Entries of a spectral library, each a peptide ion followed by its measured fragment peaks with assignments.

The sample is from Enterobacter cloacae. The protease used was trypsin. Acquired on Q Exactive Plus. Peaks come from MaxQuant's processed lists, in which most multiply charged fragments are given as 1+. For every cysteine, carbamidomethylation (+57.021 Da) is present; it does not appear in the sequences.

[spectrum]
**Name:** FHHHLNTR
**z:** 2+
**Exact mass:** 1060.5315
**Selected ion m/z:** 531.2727
M/Z;Abundance;Annotation
97.681;1;
110.072;24;imm H
112.181;1;
120.082;1;imm F
166.062;10;
175.120;7;y1
212.118;3;
231.005;2;
251.150;1;int HL
257.140;10;a2
258.099;4;
268.109;9;
275.126;8;int HH
285.135;44;b2
303.122;3;
324.991;2;
327.003;2;
385.696;1;
404.183;5;b3-H2O
404.228;11;
422.196;12;b3
441.700;1;
448.738;1;y7-H2O^2
450.205;1;
468.295;2;
499.747;1;
500.745;2;
503.294;14;y4
522.251;3;
522.765;2;precursor-NH3^2
547.538;1;
637.627;1;
640.354;54;y5
702.385;1;
760.391;1;y6-NH3
777.413;100;y6
787.403;4;
851.923;1;
914.475;12;y7
1026.508;10;
1041.502;7;
Estimated confidence: secure